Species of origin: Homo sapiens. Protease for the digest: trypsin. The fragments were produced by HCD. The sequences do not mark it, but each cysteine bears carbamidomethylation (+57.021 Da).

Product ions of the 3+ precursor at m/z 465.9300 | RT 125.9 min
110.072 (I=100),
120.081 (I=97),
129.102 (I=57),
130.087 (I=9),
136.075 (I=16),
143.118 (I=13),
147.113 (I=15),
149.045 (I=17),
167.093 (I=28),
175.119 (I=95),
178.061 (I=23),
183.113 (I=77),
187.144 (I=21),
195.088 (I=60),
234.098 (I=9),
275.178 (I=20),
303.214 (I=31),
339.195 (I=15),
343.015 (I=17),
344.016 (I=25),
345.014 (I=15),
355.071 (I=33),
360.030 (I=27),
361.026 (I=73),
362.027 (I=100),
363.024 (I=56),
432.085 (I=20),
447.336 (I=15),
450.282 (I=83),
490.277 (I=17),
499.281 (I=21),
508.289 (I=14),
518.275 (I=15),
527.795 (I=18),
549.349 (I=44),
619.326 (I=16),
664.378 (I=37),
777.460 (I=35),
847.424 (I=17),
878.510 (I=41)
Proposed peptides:
#1 [Gln->pyro-Glu]-QVLGHTLDVFKR - secure, 99%
Cleavages seen: 8 of 11; Source protein: DNA topoisomerase 3-beta-1 (TOP3B, O95985); Species: Homo sapiens; Neutral mass: 1394.768 Da; Order not fixed by the main ion series: Q1-G4
Peaks accounted for: 175.12 [y1] | 303.21 [y2] | 450.28 [y3] | 549.35 [y4] | 275.18 [y4^2] | 664.38 [y5] | 777.46 [y6] | 878.51 [y7] | 508.29 [y8^2] | 518.28 [b5] | 619.33 [b6] | 847.42 [b8] | 499.28 [y8-H2O^2] | 527.80 [y9-H2O^2] | 183.11 [a2] | 490.28 [a5] | 167.09 [internal-GH-CO] | 195.09 [internal-GH] | 110.07 [immonium H] | 120.08 [immonium F]